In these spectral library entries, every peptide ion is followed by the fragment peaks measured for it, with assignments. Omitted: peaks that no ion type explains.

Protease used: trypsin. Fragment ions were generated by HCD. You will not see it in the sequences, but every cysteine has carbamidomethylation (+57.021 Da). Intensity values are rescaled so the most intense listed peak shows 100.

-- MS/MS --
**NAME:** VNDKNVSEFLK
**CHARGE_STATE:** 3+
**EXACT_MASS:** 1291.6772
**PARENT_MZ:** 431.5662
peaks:
147.113/100 y1, 260.197/41 y2, 407.266/42 y3, 623.341/62 y5, 836.460/42 y7
Reliability: secure

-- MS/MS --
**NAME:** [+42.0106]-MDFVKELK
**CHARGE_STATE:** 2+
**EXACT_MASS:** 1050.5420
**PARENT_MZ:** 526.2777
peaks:
120.081/94 imm F, 129.102/85 y1-H2O, 130.086/32 y1-NH3, 146.063/100 a1, 147.113/51 y1,
174.058/94 b1, 235.107/51 int. DF-CO, 260.196/56 y2, 263.102/25 int. DF, 289.084/21 b2,
371.229/29 y3-H2O, 382.241/17 y6++, 389.236/23 y3, 436.149/19 b3, 439.748/17 y7++,
504.284/20 int. FVKE, 517.333/36 y4, 616.398/32 y5, 763.469/19 y6, 878.496/59 y7
Reliability: secure

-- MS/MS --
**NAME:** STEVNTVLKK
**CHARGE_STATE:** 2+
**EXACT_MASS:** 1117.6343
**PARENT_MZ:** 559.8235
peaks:
129.102/100 y1-H2O, 130.086/4 y1-NH3, 147.113/8 y1, 161.092/10 a2, 171.076/13 b2-H2O,
189.087/10 b2, 275.208/5 y2, 300.117/10 b3-H2O, 318.130/5 b3, 388.291/4 y3,
456.779/4 y8-H2O++, 516.307/4 y9++, 702.448/10 y6, 731.349/15 b7, 801.521/14 y7,
826.422/4 b8-H2O, 844.434/5 b8, 930.551/12 y8
Reliability: secure

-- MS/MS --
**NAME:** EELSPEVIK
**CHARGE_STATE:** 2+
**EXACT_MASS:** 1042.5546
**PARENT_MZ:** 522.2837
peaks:
129.102/20 y1-H2O, 130.086/12 y1-NH3, 147.112/29 y1, 167.081/9 int. SP-H2O, 173.129/22 int. LS-CO,
183.113/5 int. LS-H2O, 185.092/6 int. SP, 199.108/4 int. PE-CO, 201.123/18 int. LS, 227.102/28 int. PE,
229.117/4 int. EV, 231.097/45 a2, 241.081/27 b2-H2O, 242.187/3 y2-H2O, 259.092/31 b2,
260.198/21 y2, 293.184/21 y5++, 298.175/4 int. LSP, 308.161/5 int. PEV-H2O, 314.134/15 int. SPE,
326.171/61 int. PEV, 336.697/5 y6++, 354.166/14 b3-H2O, 359.265/18 y3, 413.203/23 int. SPEV,
427.221/4 int. ELSP, 439.255/14 int. PEVI, 441.197/12 b4-H2O, 488.307/9 y4, 585.360/100 y5,
654.378/4 y6-H2O, 672.392/70 y6, 785.471/31 y7
Reliability: secure